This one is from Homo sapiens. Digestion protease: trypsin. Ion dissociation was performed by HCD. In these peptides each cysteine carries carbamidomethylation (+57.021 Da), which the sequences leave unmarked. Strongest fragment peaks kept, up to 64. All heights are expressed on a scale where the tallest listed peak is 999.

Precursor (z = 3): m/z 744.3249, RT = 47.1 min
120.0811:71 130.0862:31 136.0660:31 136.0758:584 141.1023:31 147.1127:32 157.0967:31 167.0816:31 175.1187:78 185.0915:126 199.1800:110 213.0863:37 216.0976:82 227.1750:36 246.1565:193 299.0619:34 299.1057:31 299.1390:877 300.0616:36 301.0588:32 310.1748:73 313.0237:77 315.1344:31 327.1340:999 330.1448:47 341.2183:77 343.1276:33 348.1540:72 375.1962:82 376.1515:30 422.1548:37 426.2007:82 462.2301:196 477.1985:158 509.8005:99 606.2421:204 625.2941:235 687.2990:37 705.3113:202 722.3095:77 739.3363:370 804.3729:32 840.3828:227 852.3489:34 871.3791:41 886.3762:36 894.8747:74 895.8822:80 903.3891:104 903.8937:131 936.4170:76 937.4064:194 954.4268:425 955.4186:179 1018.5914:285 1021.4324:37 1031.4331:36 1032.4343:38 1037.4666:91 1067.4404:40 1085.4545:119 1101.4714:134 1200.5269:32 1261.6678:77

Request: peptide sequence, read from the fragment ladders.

With m/z 744.3249 and charge 3+, the precursor has a neutral mass of 2229.953 Da.

y-ion series, C-terminus onward, starting at 19.018 (water plus a proton):
y1 175.1187: +156.1009 = R
y2 246.1565: +71.0378 = A
y3 375.1962: +129.0397 = E
y4 462.2301: +87.0339 = S
y5 625.2941: +163.0640 = Y
y6 739.3363: +114.0422 = N
y7 840.3828: +101.0465 = T
y8 954.4268: +114.0440 = N
y9 1101.4714: +147.0446 = M(+15.99)
y10 1200.5269: +99.0555 = V
Mass difference, last y ion to MH+: 1030.43 = residues left unassigned

The b ladder begins at 1.007 (a proton) and is read from the N-terminus:
b2 327.1340: +326.1267 = a mass that would fit Y + Y
b3 426.2007: +99.0667 = V
b? 1031.4331: +605.2324 = residues left unassigned

Combined: [326.1267 Da]V[605.2324 Da]VM[+15.9949]NTNYSEAR. These steps give only the mass of each gap.

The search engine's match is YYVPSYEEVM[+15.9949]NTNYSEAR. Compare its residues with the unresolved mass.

The gap of 326.1267 is YY, calculated 326.127.
The gap of 605.2324 is PSYEE, calculated 605.233.
Peptide mass: 2229.952 Da (calculated).

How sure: near certain, 99%
Marked peaks:
* 175.1187 = y1
* 246.1565 = y2
* 375.1962 = y3
* 462.2301 = y4
* 625.2941 = y5
* 739.3363 = y6
* 840.3828 = y7
* 954.4268 = y8
* 1101.4714 = y9
* 1200.5269 = y10
* 903.3891 = y15^2+
* 327.1340 = b2
* 426.2007 = b3
* 1031.4331 = b8
* 722.3095 = y6-NH3
* 936.4170 = y8-H2O
* 937.4064 = y8-NH3
* 1037.4666 = y9-CH4SO
* 894.8747 = y15-NH3^2+
* 299.1390 = a2
* 157.0967 = PS-CO internal
* 167.0816 = PS-H2O internal
* 185.0915 = PS internal
* 216.0976 = NT internal
* 330.1448 = PSY-H2O internal
* 348.1540 = PSY internal
* 376.1515 = EVM[+15.9949] internal
* 422.1548 = YEE internal
* 477.1985 = PSYE internal
* 606.2421 = PSYEE internal
* 705.3113 = PSYEEV internal
* 136.0758 = imm. Y
* 903.8937 = y15^2+ isotope
* 1032.4343 = b8 isotope